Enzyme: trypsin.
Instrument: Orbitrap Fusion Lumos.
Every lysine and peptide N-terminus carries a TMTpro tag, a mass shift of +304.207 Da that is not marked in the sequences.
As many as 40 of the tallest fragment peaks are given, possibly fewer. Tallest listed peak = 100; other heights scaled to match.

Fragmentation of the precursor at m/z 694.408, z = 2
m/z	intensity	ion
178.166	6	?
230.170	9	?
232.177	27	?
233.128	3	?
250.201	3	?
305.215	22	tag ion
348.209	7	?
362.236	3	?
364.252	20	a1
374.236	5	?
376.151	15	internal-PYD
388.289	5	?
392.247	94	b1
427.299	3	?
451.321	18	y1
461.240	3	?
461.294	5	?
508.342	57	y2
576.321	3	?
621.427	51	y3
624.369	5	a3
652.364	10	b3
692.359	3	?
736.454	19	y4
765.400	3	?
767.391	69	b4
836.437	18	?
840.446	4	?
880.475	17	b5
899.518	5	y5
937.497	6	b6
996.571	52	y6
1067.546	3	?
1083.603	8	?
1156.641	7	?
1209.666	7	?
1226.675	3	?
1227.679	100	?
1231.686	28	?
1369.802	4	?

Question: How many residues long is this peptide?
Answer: 7 residues long.

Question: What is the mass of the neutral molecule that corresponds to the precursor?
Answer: Mass (neutral) 1386.801 Da, computed as (m/z − 1.00728) × 2.

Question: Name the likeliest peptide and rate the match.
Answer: SPYDIGK 99%

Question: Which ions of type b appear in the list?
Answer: b1, b3, b4, b5 and b6.

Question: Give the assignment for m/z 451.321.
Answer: That peak, m/z 451.321, is y1: the last residue (K), charge 1+.

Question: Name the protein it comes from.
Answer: Chitinase-like protein 3 (Chil3, O35744), residues 231 to 237 (not unique: other genes encoding it, 1).

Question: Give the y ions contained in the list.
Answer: y1, y2, y3, y4, y5 and y6.